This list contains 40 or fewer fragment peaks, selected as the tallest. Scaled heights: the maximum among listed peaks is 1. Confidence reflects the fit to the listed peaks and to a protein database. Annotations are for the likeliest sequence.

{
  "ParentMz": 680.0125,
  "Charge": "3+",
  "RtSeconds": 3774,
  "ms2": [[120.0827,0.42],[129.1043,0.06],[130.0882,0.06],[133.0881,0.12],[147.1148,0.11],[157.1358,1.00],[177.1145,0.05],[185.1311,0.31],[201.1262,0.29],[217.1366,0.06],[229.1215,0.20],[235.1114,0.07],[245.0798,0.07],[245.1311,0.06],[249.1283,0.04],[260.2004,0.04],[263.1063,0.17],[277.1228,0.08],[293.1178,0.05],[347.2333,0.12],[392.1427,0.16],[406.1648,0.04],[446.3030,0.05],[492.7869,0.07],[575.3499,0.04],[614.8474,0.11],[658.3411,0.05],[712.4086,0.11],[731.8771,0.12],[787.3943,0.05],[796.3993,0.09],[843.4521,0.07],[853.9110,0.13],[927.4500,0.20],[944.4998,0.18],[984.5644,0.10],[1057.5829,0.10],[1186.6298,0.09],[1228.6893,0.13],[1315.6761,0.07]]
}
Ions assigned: y1+ +K 147.1148, y2+ +L 260.2004, y3+ +S 347.2333, y4+ +V 446.3030, y5+ +E 575.3499, y6+ +H 712.4086, y7+ +M 843.4521, y8+ +T 944.4998, y9+ +L 1057.5829, y10+ +E 1186.6298, y11+ +E 1315.6761, y11++ 658.3411, y12++ +F 731.8771, y13++ +E 796.3993, y14++ +D 853.9110, y15++ +F 927.4500, b2+ +AI 185.1311, y1-H2O+ 129.1043, y1-NH3+ 130.0882, y13-H2O++ 787.3943, a2+ 157.1358, internal-SL 201.1262, internal-EV 229.1215, internal-FD-CO 235.1114, internal-DE 245.0798, internal-EF-CO 249.1283, internal-FD 263.1063, internal-EF 277.1228, internal-EFE 406.1648, F immonium 120.0827
Rank 1: AIFDEFEELTMHEVSLK
Probability: 99%
Elemental formula: C92H140N20O30S | Matched intensity: 83% | Cleavages seen: 15 of 16 | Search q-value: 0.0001 | Protein match: Uncharacterized protein (CKN69_07385, A0A2R8A3B3) | Location: 9-25 | Species: Carnobacterium divergens

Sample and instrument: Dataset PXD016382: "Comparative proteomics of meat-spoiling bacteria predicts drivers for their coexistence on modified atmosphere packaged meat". Experimental condition: material: bacterial cells; medium: meat simulation medium; time: exponential growth phase. Proteins were cut into peptides with trypsin. Spectra from Q Exactive HF-X, fragmentation method HCD.